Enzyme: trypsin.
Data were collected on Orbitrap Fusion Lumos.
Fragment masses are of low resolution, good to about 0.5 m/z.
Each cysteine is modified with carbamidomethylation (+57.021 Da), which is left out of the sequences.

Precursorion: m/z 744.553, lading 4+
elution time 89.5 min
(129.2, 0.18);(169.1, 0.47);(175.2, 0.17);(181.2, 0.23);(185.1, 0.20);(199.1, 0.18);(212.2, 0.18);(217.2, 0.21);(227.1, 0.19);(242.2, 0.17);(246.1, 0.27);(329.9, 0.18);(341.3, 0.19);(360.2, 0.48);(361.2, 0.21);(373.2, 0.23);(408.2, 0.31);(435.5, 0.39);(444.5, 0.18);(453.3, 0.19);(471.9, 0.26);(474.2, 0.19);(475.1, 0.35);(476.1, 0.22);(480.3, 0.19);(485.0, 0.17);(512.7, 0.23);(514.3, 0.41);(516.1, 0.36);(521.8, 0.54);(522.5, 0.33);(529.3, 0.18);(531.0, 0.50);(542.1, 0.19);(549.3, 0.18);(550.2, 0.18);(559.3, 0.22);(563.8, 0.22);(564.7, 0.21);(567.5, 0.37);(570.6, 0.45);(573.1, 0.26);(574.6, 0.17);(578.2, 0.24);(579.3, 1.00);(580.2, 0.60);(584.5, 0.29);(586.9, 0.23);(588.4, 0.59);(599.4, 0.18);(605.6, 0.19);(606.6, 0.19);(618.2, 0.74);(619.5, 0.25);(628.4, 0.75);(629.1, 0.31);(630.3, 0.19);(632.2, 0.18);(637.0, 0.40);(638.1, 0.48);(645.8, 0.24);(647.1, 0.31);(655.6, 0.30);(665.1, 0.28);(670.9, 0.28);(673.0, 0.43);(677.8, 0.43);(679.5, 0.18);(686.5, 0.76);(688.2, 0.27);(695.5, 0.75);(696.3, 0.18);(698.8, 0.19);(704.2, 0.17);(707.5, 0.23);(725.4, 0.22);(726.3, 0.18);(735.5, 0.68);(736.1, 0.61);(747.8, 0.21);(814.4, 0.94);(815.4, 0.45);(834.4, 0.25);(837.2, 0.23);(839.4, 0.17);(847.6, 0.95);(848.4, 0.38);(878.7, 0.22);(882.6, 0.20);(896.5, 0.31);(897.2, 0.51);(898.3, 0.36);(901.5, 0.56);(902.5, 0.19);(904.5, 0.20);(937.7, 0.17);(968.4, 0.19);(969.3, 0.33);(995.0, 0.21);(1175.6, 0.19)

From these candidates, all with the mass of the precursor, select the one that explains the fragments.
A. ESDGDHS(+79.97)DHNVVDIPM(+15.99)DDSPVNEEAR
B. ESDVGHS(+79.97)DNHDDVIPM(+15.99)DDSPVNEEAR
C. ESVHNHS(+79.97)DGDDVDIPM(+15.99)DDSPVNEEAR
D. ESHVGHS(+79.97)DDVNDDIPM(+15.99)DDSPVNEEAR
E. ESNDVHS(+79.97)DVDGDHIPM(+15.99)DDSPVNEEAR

C, sequence ESVHNHS(+79.97)DGDDVDIPM(+15.99)DDSPVNEEAR. How many b and y ions match? 10 for A, 10 for B, 17 for C, 13 for D and 12 for E.

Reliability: 85%
Competing matches: ESVHNHSDGDDVDIPM(+15.99)DDS(+79.97)PVNEEAR, 10%
Peak labels, assuming the first:
- y1, 175.2
- b2-H2O, 199.1
- b2, 217.2
- y2, 246.1
- b4, 453.3
- b9²⁺, 522.5
- b10-H3PO4²⁺, 531.0
- b5-H2O, 549.3
- b5-NH3, 550.2
- b11-H3PO4²⁺, 588.4
- y5, 618.2
- b13-H3PO4²⁺, 695.5
- b6, 704.2
- y7, 814.4
- y7 isotope, 815.4
- y8, 901.5
- y8 isotope, 902.5
- b8-H2O, 968.4